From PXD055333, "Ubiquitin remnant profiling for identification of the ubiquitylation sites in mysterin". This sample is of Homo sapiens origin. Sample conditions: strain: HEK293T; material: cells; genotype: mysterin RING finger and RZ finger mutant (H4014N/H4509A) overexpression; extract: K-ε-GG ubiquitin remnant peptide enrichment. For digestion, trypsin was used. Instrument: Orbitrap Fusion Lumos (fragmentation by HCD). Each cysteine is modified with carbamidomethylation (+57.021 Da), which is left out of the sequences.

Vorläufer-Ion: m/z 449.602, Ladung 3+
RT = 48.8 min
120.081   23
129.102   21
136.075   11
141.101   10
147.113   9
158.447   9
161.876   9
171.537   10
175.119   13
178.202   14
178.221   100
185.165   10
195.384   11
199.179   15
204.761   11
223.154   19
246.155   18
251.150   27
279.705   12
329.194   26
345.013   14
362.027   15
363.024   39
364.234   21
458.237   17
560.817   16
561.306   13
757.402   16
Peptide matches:
1) ILHLLGK[GG]EGPR (99%)
Modifications: a diglycine remnant of ubiquitin on K7
Molecular formula: C60H103N19O16
Theoretical neutral mass: 1345.7830 Da
Bond coverage: 6 of 10
Precursor neutral mass: 1345.784 Da
Peaks accounted for: y1+ (175.12) | a2+ (199.18) | y3+ (329.19) | b3+ (364.23) | y4+ (458.24) | y9++ (560.82) | y6+ (757.40)